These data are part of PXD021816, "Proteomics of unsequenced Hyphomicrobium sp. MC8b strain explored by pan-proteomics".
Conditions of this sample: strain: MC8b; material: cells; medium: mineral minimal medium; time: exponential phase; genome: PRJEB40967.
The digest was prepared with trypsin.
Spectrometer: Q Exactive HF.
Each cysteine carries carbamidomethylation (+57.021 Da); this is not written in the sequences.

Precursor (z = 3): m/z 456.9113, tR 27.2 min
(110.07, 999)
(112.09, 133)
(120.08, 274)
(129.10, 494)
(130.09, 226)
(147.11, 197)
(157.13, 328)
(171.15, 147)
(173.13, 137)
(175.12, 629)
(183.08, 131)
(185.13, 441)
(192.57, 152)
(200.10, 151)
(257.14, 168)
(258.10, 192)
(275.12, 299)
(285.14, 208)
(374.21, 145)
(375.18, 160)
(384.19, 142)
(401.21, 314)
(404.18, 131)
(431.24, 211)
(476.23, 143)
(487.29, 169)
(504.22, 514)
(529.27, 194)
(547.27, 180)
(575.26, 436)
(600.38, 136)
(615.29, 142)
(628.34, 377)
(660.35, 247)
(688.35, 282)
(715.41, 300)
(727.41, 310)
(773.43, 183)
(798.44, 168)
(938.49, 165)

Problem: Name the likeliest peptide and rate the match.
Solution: RSMEALIHHFK 99%

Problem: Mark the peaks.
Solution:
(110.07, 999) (H immonium)
(112.09, 133) (R-NH3 immonium)
(120.08, 274) (F immonium)
(129.10, 494) (y1-H2O)
(130.09, 226) (y1-NH3)
(147.11, 197) (y1)
(157.13, 328) (unknown)
(171.15, 147) (unknown)
(173.13, 137) (unknown)
(175.12, 629) (unknown)
(183.08, 131) (unknown)
(185.13, 441) (unknown)
(192.57, 152) (unknown)
(200.10, 151) (unknown)
(257.14, 168) (unknown)
(258.10, 192) (unknown)
(275.12, 299) (unknown)
(285.14, 208) (unknown)
(374.21, 145) (unknown)
(375.18, 160) (b3)
(384.19, 142) (unknown)
(401.21, 314) (b7^2)
(404.18, 131) (unknown)
(431.24, 211) (y3)
(476.23, 143) (a4)
(487.29, 169) (unknown)
(504.22, 514) (b4)
(529.27, 194) (b9-H2O^2)
(547.27, 180) (a5)
(575.26, 436) (b5)
(600.38, 136) (unknown)
(615.29, 142) (unknown)
(628.34, 377) (unknown)
(660.35, 247) (a6)
(688.35, 282) (b6)
(715.41, 300) (unknown)
(727.41, 310) (unknown)
(773.43, 183) (unknown)
(798.44, 168) (unknown)
(938.49, 165) (b8)